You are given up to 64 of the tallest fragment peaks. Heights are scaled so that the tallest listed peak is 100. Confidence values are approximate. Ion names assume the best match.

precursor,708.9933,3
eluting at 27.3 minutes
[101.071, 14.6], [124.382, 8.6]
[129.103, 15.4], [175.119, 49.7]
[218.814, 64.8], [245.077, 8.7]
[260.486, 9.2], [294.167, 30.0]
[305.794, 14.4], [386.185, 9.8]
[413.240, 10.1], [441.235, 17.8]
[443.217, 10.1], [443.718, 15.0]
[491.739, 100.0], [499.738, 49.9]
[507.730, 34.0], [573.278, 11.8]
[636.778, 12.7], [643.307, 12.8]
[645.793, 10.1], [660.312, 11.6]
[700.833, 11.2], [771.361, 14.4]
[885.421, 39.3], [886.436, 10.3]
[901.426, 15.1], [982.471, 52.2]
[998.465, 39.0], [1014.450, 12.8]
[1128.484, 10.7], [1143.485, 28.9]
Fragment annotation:
- imm. Q, 101.071
- y1, 175.119
- b7++, 443.217
- b8++, 491.739
- b7, 885.421
- b8, 982.471
- y15++, 998.465
- y8, 1143.485
Call: EAQKWNQPWLEFDM(ox)MR (confidence 50%) or EAQKWNQPWLEFDMM(ox)R (confidence 40%)
Protein match: Large ribosomal subunit protein bL19m (MRPL19, P49406)
Neutral mass: 2123.958 Da

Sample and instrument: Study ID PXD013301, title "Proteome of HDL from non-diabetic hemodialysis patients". Species of origin: Homo sapiens. Sample details: material: HDL from plasma; clinical group: healthy control (potential kidney donor). The protease used was trypsin. The mass spectrometer used for acquisition was Q Exactive.